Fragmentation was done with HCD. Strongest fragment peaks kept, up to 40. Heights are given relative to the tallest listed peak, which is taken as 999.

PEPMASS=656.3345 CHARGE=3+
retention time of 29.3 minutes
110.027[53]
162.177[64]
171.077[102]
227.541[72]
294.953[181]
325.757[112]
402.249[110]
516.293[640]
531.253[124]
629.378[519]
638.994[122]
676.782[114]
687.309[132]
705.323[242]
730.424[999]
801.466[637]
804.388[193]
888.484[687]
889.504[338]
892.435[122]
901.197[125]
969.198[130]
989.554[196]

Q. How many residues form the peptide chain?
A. Length: 20 residues.

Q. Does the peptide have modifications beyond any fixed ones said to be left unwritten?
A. Yes. Modification list: acetylation on the N-terminus.

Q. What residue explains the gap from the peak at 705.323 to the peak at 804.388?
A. It works out to 99.065, which fits valine (V) (residue mass 99.068).

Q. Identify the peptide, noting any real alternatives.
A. [Acetyl]-GSRTSSSVSSTSATINGGLR (high)

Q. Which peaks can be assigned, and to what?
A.
m/z 402.249: y(4)
m/z 516.293: y(5)
m/z 531.253: b(5)
m/z 629.378: y(6)
m/z 687.309: b(7)-H2O
m/z 705.323: b(7)
m/z 730.424: y(7)
m/z 801.466: y(8)
m/z 804.388: b(8)
m/z 888.484: y(9)
m/z 989.554: y(10)